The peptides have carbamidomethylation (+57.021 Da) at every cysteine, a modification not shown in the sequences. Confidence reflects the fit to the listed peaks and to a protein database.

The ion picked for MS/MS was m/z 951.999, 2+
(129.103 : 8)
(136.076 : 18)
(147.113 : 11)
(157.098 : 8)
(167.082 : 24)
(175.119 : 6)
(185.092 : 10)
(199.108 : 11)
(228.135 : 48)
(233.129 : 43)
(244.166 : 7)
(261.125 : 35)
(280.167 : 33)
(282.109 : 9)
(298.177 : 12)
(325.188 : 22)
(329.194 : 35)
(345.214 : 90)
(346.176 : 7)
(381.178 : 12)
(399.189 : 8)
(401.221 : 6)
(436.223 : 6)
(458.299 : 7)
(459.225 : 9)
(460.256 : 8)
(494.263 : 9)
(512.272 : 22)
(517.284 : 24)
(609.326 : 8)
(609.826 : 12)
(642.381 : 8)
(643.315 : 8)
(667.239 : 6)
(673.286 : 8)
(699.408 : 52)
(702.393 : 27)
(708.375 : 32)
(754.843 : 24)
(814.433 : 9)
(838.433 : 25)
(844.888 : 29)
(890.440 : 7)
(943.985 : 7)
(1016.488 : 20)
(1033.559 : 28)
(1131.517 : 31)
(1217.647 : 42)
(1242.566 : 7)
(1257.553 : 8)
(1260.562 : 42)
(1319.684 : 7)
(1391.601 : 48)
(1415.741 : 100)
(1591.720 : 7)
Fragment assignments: 136.08 -> immonium Y, 175.12 -> y1, 228.14 -> b2, 325.19 -> b3, 329.19 -> y3, 459.23 -> int(PYPT), 517.28 -> y9++, 609.33 -> y11++, 609.83 -> y11++ M+1, 702.39 -> y6, 708.38 -> y13++, 838.43 -> y15++, 1033.56 -> y9, 1217.65 -> y11, 1415.74 -> y13
Putative peptide: LNPYPTPSPPHPLYPGR
Probability: 0.99
Molecular formula: C90H131N23O23; Matched intensity: 38%; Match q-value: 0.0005; Protein match: Tight junction-associated protein 1 (TJAP1, Q5JTD0); Position in protein: 313-329; Species: Homo sapiens

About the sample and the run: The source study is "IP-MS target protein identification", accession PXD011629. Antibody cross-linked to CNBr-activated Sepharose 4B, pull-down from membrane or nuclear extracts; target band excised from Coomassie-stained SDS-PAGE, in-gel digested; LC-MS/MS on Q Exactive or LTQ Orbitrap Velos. Conditions of this sample: material: SDS-PAGE gel band of immunoprecipitate; treatment: immunoprecipitation with monoclonal antibody; extract: antibody pull-down, in-gel digest. For digestion, trypsin was used. Fragmentation by HCD.